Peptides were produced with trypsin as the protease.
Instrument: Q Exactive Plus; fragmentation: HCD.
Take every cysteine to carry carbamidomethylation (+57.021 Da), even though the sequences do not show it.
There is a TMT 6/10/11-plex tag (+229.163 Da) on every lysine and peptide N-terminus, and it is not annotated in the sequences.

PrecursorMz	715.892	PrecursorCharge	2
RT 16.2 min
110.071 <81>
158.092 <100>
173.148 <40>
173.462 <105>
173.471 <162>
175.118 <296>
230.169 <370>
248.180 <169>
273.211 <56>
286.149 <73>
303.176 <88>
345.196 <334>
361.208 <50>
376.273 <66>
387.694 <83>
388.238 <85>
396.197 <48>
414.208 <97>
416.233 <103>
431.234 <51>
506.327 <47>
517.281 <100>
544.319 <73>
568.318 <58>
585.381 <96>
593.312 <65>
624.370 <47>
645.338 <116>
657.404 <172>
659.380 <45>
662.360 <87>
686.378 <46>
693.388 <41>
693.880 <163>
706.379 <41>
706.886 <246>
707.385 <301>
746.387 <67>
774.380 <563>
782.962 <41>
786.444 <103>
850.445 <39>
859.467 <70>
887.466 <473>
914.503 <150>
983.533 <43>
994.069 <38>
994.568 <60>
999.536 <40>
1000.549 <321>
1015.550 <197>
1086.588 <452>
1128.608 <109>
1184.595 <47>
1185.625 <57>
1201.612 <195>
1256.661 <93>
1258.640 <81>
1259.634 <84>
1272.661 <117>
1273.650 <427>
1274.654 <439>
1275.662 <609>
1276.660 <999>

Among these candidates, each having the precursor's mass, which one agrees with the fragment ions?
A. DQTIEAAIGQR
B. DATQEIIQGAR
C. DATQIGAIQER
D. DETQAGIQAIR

Answer: B, DATQEIIQGAR. b and y ions that find a matching peak: 8 for A, 19 for B, 10 for C and 6 for D.

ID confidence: 99%
Ions assigned:
| m/z | ion |
|---|---|
| 175.118 | y(1) |
| 303.176 | y(3) |
| 431.234 | y(4) |
| 544.319 | y(5) |
| 657.404 | y(6) |
| 786.444 | y(7) |
| 914.503 | y(8) |
| 1015.550 | y(9) |
| 1086.588 | y(10) |
| 345.196 | b(1) |
| 416.233 | b(2) |
| 517.281 | b(3) |
| 645.338 | b(4) |
| 774.380 | b(5) |
| 887.466 | b(6) |
| 1000.549 | b(7) |
| 1128.608 | b(8) |
| 1185.625 | b(9) |
| 1256.661 | b(10) |
| 158.092 | y(1)-NH3 |
| 286.149 | y(3)-NH3 |
| 414.208 | y(4)-NH3 |
| 388.238 | a(2) |
| 746.387 | a(5) |
| 859.467 | a(6) |
| 706.886 | precursor-H2O++ |
| 707.385 | precursor-NH3++ |
| 230.169 | intact tag |